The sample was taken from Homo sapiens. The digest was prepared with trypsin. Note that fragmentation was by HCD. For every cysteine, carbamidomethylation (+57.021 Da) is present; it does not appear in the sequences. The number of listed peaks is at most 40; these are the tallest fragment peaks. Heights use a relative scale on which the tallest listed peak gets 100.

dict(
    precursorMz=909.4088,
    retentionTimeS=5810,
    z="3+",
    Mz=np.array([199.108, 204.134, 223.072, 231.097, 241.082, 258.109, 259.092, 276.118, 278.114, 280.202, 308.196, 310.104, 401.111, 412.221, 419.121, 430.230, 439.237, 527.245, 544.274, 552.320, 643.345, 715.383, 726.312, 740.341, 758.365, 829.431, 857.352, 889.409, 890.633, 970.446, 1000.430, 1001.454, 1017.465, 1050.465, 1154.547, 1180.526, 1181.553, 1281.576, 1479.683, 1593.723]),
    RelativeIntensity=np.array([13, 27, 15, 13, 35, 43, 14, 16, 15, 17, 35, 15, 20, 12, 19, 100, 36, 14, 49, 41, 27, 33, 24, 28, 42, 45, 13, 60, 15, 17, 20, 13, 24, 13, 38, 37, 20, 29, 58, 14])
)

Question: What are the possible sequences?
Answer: [Acetyl]-DTCPPLMLYNPTTYQMDVNPEGK (confidence 99%)

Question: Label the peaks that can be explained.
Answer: internal PT 199.108, y2 204.134, a2 231.097, b2-H2O 241.082, b2 259.092, internal YN 278.114, internal PPL 308.196, b3-H2O 401.111, y4-H2O 412.221, b3 419.121, y4 430.230, internal PPLM 439.237, y5-NH3 527.245, y5 544.274, internal PPLML 552.320, y6 643.345, internal PPLMLY 715.383, b6 726.312, y13 2+ 740.341, y7 758.365, b7 857.352, y8 889.409, b8 970.446, y9-NH3 1000.430, y9 1017.465, y20 2+ 1154.547, y10 1180.526, y11 1281.576, y13 1479.683, y14 1593.723

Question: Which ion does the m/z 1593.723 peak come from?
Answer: The peak at m/z 1593.723 is the ion y14, which here means the last 14 residues (NPTTYQMDVNPEGK), charge 1+.

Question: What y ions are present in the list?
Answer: y2, y4, y5, y6, y7, y8, y9, y10, y11, y13, y14 and y20.

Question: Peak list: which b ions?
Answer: b2, b3, b6, b7 and b8.

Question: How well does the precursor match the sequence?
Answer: theoretical_mz=909.4097; error=-1.0 ppm.